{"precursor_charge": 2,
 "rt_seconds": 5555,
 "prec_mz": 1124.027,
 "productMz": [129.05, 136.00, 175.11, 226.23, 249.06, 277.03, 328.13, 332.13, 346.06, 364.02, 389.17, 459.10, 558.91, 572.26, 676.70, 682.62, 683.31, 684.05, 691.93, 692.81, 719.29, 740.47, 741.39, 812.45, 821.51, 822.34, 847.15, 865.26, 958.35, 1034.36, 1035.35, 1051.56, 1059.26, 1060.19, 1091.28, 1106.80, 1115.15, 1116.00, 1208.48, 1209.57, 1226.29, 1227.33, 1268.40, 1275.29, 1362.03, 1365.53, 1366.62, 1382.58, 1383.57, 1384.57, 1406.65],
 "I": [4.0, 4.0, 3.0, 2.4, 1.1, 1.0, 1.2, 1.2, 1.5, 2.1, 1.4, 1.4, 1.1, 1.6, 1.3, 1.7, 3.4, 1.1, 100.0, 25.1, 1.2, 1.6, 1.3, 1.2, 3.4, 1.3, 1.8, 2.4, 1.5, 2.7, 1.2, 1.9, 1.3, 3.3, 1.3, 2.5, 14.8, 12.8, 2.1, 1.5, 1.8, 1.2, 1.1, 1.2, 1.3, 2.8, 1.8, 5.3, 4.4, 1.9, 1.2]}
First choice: EFSIESGDPFSPFAFSNGRR
Estimated probability: 0.90
Calculated monoisotopic mass: 2246.0392 Da
Backbone bonds with an ion: 4 of 19
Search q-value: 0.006
From protein: Methylcrotonoyl-CoA carboxylase subunit alpha, mitochondrial (mccc1.S, Q6GMB7)
Order taken from the database: E1-S3, I4-E5, S6-D8, P9-R19
Explained peaks: 175.11 is y1, 1382.58 is y12, 691.93 is y12^2, 821.51 is y15^2, 364.02 is b3, 865.26 is b8, 1034.36 is y9-NH3, 1365.53 is y12-NH3, 1115.15 is parent-H2O^2, 1035.35 is y9-NH3 isotope, 1366.62 is y12-NH3 isotope, 1383.57 is y12 isotope

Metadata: Biological source: Xenopus laevis. The sample: material: egg extract; extract: biotinylated H3.3 N-terminal tail peptide pull-down, streptavidin beads. The peptides come from proteins digested with trypsin. Precursors were fragmented using HCD; instrument: Orbitrap Fusion. Fragments were measured at unit resolution, so match them within 0.5 m/z.